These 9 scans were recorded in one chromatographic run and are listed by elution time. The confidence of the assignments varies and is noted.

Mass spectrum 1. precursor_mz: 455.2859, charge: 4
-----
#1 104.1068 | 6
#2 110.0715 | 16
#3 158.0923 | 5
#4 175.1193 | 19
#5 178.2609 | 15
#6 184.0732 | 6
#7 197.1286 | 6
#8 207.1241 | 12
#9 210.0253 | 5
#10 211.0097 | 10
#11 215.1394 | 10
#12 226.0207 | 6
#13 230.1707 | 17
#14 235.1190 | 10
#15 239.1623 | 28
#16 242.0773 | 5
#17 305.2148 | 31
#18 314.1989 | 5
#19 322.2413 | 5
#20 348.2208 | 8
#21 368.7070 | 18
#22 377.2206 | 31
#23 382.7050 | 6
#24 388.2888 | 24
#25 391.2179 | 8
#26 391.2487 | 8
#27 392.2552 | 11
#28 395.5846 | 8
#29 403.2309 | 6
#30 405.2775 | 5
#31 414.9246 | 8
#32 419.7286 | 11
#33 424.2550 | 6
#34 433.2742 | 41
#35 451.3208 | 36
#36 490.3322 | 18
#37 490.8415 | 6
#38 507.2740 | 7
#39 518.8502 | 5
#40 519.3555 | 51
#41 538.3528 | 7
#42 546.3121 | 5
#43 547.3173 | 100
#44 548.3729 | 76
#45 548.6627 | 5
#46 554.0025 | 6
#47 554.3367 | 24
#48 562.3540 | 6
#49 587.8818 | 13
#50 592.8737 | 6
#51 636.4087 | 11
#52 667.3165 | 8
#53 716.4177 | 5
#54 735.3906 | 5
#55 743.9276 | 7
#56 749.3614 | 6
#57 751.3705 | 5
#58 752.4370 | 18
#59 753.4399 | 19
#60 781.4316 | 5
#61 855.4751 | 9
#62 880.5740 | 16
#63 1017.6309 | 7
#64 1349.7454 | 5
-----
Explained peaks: 547.3173 b2+, 548.3729 y2+, 519.3555 y4++, 433.2742 b1+, 451.3208 y1+, 305.2148 intact tag, 490.3322 int. GK[+304.2071], 110.0715 imm(H), 587.8818 y5++, 207.1241 int. PH-CO, 636.4087 y6++, 392.2552 y5+++, 419.7286 b5++, 235.1190 int. PH, 391.2179 b4++, 424.2550 b6+++, 490.8415 y3++, 382.7050 b4-NH3++, 405.2775 a1+, 781.4316 b4+
Sequence: [+304.2071]-QNPHGK[+304.2071]PK[+304.2071]
Conf.: 99%
Error: +2.8 ppm
Matched intensity: 52%
Cleavages seen: 7 of 7
Precursor neutral mass: 1817.114 Da
Cleavage: one end was not made by the enzyme

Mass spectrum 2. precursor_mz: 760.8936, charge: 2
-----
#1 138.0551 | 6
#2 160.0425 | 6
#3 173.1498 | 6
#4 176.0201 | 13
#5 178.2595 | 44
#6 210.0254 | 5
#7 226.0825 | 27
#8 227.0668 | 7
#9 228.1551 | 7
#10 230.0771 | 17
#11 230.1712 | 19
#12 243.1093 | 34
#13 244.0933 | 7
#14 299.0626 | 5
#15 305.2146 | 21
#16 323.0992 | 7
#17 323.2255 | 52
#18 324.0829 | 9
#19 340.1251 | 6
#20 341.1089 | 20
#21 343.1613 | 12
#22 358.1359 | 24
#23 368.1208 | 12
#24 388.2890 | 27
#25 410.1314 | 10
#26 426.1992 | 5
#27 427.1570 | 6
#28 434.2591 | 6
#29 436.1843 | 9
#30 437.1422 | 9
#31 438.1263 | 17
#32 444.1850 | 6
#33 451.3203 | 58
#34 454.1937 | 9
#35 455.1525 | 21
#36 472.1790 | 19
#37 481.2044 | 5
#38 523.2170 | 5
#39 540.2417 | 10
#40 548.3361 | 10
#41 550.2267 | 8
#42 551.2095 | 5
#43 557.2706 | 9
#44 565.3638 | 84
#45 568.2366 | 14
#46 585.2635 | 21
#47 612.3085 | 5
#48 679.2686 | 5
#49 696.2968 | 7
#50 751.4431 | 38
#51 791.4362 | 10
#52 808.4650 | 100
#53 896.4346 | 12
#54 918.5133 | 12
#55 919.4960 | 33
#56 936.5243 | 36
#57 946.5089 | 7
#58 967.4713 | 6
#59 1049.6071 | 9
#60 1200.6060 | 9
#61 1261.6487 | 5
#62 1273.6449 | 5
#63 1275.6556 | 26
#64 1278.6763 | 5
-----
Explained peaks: 808.4650 y4+, 565.3638 y2+, 451.3203 y1+, 751.4431 y3+, 936.5243 y5+, 243.1093 b2+, 919.4960 y5-NH3+, 226.0825 b2-NH3+, 358.1359 b3+, 305.2146 intact tag, 455.1525 b4-NH3+, 585.2635 b5+, 341.1089 b3-NH3+, 472.1790 b4+, 230.0771 int. DN, 568.2366 b5-NH3+, 343.1613 int. DNL, 548.3361 y2-NH3+, 791.4362 y4-NH3+, 557.2706 a5+, 1049.6071 y6+, 696.2968 b6-NH3+, 244.0933 int. QD, 444.1850 a4+, 340.1251 b3-H2O+, 1261.6487 y8-NH3+, 1278.6763 y8+
Sequence: NQDNLQGWNK[+304.2071]
Conf.: 99%
Error: +1.5 ppm
Matched intensity: 61%
Cleavages seen: 8 of 9
Precursor neutral mass: 1519.773 Da

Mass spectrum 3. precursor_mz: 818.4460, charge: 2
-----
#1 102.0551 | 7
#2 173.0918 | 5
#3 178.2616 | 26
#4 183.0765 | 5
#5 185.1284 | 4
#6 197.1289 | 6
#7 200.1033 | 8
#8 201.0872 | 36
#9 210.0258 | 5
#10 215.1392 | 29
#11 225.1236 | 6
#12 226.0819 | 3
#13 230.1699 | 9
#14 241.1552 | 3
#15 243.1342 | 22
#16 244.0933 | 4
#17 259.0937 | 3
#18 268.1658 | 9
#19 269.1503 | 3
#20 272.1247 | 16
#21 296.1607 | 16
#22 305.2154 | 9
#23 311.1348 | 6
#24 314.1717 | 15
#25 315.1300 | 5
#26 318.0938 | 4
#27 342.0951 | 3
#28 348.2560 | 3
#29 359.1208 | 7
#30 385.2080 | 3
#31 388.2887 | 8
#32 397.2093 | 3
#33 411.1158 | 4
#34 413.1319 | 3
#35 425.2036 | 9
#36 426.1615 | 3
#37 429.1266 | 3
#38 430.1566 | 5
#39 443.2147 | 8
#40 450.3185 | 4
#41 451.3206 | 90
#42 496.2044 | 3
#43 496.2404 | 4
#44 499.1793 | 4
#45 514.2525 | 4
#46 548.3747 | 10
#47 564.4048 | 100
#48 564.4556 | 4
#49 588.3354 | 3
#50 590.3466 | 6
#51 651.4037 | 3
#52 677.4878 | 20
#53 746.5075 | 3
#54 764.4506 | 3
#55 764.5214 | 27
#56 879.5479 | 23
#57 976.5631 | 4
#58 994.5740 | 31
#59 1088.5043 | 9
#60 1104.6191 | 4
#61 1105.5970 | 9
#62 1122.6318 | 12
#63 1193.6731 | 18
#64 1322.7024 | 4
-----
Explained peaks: 564.4048 y2+, 451.3206 y1+, 201.0872 int. AE, 994.5740 y6+, 215.1392 a2+, 764.5214 y4+, 879.5479 y5+, 243.1342 b2+, 677.4878 y3+, 1193.6731 y8+, 296.1607 b3-H2O+, 272.1247 int. AEA, 314.1717 b3+, 1122.6318 y7+, 305.2154 intact tag, 425.2036 b4-H2O+, 200.1033 int. AQ, 443.2147 b4+, 102.0551 a1+, 359.1208 int. QDD, 225.1236 b2-H2O+, 315.1300 int. AQD, 183.0765 int. AE-H2O, 173.0918 int. AE-CO, 430.1566 int. AQDD, 514.2525 b5+, 185.1284 int. LA, 244.0933 int. QD, 496.2404 b5-H2O+, 1104.6191 y7-H2O+, 318.0938 int. DDS, 1322.7024 y9+, 976.5631 y6-H2O+, 385.2080 int. LAEA, 746.5075 y4-H2O+, 588.3354 y8-H2O++
Sequence: ELAEAQDDSILK[+304.2071]
Conf.: 99%
Error: +5.3 ppm
Matched intensity: 78%
Cleavages seen: 10 of 11
Precursor neutral mass: 1634.877 Da

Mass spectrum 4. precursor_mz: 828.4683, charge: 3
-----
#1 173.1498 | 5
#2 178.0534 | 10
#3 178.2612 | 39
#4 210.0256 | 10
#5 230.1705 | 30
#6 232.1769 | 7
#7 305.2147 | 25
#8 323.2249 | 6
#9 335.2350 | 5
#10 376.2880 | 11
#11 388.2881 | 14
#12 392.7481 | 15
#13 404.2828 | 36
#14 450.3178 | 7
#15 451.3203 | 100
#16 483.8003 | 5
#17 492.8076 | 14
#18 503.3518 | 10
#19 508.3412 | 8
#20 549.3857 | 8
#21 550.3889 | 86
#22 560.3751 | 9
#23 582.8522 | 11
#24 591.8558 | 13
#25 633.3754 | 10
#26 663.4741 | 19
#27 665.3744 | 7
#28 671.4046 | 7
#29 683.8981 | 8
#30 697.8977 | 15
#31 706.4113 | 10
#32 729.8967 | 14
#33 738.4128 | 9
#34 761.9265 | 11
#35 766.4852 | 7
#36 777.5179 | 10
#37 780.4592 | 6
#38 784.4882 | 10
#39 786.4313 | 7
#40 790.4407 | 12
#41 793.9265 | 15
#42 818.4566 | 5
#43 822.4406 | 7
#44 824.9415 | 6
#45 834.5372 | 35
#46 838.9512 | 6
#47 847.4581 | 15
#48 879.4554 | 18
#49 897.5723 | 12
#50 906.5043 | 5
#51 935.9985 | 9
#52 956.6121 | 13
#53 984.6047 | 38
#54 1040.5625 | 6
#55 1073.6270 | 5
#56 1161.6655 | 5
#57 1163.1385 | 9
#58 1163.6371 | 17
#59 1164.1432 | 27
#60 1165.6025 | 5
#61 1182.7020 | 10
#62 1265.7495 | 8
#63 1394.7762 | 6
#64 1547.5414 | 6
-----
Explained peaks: 451.3203 y1+, 404.2828 b1+, 305.2147 intact tag, 376.2880 a1+, 503.3518 b2+, 560.3751 b3+, 508.3412 y2+, 786.4313 y4+, 671.4046 y3+, 906.5043 b11++, 1165.6025 b8+
Sequence: [+304.2071]-VVGC[+57.0215]SC[+57.0215]VVVK[+304.2071]DYGK[+304.2071] isolated at M+1
Conf.: 90%
Matched intensity: 24%
Cleavages seen: 8 of 13
Precursor neutral mass: 2482.383 Da (M+1 peak)

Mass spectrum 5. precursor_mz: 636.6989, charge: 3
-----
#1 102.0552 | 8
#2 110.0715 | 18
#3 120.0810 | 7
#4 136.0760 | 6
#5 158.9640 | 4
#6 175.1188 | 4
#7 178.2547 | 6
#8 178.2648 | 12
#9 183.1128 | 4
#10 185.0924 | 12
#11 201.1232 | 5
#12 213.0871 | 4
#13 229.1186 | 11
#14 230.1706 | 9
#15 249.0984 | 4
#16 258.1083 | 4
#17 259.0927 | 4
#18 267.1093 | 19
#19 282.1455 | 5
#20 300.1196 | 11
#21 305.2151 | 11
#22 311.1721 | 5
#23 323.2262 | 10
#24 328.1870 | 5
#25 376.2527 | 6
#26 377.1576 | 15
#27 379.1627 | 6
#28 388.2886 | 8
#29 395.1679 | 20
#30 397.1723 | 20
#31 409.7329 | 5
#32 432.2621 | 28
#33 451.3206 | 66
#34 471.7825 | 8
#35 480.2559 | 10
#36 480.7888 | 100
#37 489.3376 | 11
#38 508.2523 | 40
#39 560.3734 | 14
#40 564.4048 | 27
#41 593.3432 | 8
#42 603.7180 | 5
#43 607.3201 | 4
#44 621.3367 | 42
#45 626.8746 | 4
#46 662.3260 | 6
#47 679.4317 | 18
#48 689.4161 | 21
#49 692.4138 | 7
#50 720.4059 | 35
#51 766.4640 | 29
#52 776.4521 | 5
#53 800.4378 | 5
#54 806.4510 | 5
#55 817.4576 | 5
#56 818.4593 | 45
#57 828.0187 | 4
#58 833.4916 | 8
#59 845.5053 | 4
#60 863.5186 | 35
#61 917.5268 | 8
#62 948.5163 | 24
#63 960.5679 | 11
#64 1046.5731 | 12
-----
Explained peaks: 480.7888 y6++, 451.3206 y1+, 621.3367 b5+, 508.2523 b4+, 720.4059 b6+, 863.5186 y5+, 766.4640 y4+, 432.2621 y5++, 564.4048 y2+, 948.5163 b8+, 397.1723 int. DPPS, 395.1679 b3+, 267.1093 b2+, 110.0715 imm(H), 679.4317 y3+, 377.1576 b3-H2O+, 185.0924 int. PS, 300.1196 int. PSD, 305.2151 intact tag, 229.1186 int. LD, 960.5679 y6+, 480.2559 a4+, 471.7825 y6-H2O++, 593.3432 a5+, 102.0552 imm(E), 833.4916 b7+, 692.4138 y10-NH3++, 201.1232 int. LD-CO, 328.1870 int. VLD, 311.1721 b5++, 282.1455 int. PPS, 213.0871 int. DP, 249.0984 b2-H2O+, 845.5053 y5-H2O+, 258.1083 int. EQ
Sequence: HEQILVLDPPSDLK[+304.2071]
Conf.: 99%
Error: +3.1 ppm
Matched intensity: 73%
Cleavages seen: 12 of 13
Precursor neutral mass: 1907.075 Da

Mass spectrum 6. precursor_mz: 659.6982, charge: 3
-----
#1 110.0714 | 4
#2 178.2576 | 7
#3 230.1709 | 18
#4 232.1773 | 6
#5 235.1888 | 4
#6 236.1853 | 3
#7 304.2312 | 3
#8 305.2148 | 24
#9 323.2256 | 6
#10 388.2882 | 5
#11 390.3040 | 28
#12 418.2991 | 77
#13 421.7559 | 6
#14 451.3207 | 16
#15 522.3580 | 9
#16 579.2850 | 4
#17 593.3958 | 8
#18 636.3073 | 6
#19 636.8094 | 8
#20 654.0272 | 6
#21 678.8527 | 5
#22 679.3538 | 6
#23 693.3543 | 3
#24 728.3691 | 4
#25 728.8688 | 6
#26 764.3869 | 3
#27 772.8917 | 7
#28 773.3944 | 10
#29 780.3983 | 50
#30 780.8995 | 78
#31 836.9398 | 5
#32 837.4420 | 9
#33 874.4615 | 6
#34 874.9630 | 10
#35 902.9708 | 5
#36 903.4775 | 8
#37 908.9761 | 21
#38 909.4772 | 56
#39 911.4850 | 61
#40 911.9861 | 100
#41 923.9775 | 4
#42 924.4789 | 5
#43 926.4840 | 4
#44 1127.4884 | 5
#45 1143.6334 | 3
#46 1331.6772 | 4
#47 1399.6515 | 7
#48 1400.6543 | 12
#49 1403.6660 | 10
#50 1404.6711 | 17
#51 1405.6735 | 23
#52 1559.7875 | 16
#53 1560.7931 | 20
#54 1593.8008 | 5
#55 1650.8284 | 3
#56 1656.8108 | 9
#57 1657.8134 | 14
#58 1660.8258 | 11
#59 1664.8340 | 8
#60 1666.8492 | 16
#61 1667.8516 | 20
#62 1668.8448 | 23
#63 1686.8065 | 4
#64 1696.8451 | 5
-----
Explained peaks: 780.8995 y12++ isotope, 418.2991 b1+, 780.3983 y12++, 390.3040 a1+, 305.2148 intact tag, 1560.7931 y12+ isotope, 451.3207 y1+, 1559.7875 y12+, 522.3580 y2+, 593.3958 y3+, 654.0272 p-NH3+++, 1143.6334 y8+
Sequence: [+304.2071]-LPMGMTAENLAAK[+304.2071] with a sodium ion in place of a proton (+21.982 Da) (unlocalised)
Conf.: 90%
Precursor neutral mass: 1976.073 Da

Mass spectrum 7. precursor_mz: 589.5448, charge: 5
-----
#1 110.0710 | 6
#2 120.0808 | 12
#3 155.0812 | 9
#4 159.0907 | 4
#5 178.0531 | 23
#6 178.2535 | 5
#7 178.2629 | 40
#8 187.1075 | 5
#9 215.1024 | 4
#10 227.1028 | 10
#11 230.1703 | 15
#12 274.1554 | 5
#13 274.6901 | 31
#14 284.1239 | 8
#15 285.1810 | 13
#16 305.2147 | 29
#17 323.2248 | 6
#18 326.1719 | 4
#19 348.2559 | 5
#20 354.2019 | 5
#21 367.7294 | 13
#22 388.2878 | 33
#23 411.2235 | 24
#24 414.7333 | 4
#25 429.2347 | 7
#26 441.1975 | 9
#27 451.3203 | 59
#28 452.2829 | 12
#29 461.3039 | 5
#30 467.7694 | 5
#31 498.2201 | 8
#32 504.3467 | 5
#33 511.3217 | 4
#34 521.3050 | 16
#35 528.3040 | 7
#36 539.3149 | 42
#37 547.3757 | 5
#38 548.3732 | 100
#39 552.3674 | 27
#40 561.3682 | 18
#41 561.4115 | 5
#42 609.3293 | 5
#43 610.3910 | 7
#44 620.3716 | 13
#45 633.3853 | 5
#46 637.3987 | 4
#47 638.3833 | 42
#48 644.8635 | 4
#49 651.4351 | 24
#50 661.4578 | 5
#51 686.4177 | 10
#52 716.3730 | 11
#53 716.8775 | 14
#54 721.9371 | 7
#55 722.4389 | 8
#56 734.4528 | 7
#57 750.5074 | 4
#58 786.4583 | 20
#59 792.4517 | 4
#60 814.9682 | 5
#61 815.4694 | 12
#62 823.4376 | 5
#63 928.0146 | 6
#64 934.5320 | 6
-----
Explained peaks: 548.3732 y2+, 451.3203 y1+, 638.3833 b3+, 539.3149 b2+, 274.6901 y2++, 305.2147 intact tag, 786.4583 b9++, 521.3050 b2-H2O+, 620.3716 b3-H2O+, 452.2829 b1+, 120.0808 imm(F), 815.4694 b10++ isotope, 686.4177 b7++, 227.1028 int. PE, 441.1975 int. PEVD, 155.0812 int. PG, 722.4389 b8++ isotope, 284.1239 int. EGP, 610.3910 a3+, 734.4528 int. PGFK[+304.2071], 721.9371 b8++, 934.5320 int. PGFK[+304.2071]AE, 928.0146 b12++, 504.3467 int. K[+304.2071]A, 633.3853 int. K[+304.2071]AE, 814.9682 b10++, 661.4578 y3+, 187.1075 int. SV, 511.3217 a2+, 792.4517 b5+, 326.1719 int. PEV, 215.1024 int. VD, 637.3987 int. GFK[+304.2071]
Sequence: [+304.2071]-FSVPGFK[+304.2071]AEGPEVDVNLPK[+304.2071] isolated at M+1
Conf.: 98%
Matched intensity: 59%
Cleavages seen: 12 of 18
Precursor neutral mass: 2942.688 Da (M+1 peak)

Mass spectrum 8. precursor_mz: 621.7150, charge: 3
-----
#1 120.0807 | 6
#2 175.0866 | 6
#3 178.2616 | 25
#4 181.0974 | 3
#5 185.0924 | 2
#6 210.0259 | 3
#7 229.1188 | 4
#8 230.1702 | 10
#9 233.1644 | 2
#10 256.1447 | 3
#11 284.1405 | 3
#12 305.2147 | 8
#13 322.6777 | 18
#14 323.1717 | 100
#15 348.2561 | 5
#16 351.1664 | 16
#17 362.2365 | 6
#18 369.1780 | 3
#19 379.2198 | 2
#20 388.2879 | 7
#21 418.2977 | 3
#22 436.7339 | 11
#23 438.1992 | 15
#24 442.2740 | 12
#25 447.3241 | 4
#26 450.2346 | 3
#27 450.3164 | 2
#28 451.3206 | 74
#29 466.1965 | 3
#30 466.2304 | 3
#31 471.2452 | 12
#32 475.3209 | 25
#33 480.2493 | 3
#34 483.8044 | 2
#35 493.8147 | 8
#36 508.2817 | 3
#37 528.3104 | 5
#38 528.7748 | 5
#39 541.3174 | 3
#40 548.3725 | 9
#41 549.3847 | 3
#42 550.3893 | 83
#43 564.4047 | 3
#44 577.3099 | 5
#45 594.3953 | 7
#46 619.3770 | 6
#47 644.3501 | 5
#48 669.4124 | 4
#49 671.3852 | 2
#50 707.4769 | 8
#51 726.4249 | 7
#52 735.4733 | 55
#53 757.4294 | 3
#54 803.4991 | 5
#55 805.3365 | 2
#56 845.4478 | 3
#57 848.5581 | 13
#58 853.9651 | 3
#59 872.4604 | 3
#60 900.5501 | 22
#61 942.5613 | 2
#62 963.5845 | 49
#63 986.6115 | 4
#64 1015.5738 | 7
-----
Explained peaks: 550.3893 y2+, 451.3206 y1+, 735.4733 b4+, 963.5845 b6+, 475.3209 b2+, 900.5501 y6+, 351.1664 int. PN[-17.0265]GV, 848.5581 b5+, 707.4769 a4+, 305.2147 intact tag, 1015.5738 y7+, 594.3953 a3+, 120.0807 imm(F), 362.2365 b1+, 803.4991 y5+, 447.3241 a2+, 229.1188 int. ID, 450.2346 int. PN[-17.0265]GVV
Sequence: [+304.2071]-GLFIIDPN[-17.0265]GVVK[+304.2071]
Conf.: 70%
Precursor neutral mass: 1862.123 Da

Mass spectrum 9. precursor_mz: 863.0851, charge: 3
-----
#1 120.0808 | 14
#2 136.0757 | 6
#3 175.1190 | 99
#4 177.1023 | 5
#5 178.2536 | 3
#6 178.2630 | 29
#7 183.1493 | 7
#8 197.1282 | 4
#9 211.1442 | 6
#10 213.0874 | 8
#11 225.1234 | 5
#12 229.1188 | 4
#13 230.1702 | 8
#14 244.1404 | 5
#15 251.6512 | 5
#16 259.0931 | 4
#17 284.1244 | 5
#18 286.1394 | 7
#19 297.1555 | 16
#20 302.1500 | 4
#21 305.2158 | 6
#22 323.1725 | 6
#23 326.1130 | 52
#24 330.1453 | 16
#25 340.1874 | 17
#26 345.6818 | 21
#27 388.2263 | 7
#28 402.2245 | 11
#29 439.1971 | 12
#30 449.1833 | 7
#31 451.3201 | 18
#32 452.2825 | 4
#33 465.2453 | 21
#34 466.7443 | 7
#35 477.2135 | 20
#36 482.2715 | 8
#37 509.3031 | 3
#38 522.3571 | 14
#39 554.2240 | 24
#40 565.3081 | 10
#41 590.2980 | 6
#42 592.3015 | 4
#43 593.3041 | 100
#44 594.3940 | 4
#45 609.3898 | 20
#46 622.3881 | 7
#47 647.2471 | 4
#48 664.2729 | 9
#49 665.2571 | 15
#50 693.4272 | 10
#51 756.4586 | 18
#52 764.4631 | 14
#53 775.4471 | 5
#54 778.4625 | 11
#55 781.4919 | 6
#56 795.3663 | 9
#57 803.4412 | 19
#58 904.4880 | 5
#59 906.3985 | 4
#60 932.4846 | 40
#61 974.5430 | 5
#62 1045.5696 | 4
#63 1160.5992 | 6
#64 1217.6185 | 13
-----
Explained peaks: 593.3041 b2+, 175.1190 y1+, 326.1130 y2+, 932.4846 b5+, 554.2240 y4+, 465.2453 b1+, 803.4412 b4+, 340.1874 int. PLE, 665.2571 y5-NH3+, 120.0808 imm(F), 1217.6185 b8+, 439.1971 y3+, 565.3081 a2+, 664.2729 y5-H2O+, 795.3663 y6+, 183.1493 int. PL-CO, 286.1394 int. LDG, 1160.5992 b7+, 305.2158 intact tag, 211.1442 int. PL, 775.4471 a4+, 904.4880 a5+, 1045.5696 b6+, 259.0931 int. EE, 906.3985 y7-H2O+, 229.1188 int. LD
Sequence: [+304.2071]-C[+57.0215]QPLELDGLGFEELQDLC[+47.9847]R
Conf.: 90%
Error: +2.6 ppm
Matched intensity: 59%
Cleavages seen: 12 of 18
Precursor neutral mass: 2586.233 Da

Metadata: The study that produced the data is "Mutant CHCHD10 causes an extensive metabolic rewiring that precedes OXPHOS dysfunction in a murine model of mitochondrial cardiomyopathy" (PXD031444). Sample species: Mus musculus. Sample conditions: material: heart. The protease here was trypsin. Tandem mass spectra were obtained on Orbitrap Fusion Lumos by means of HCD fragmentation.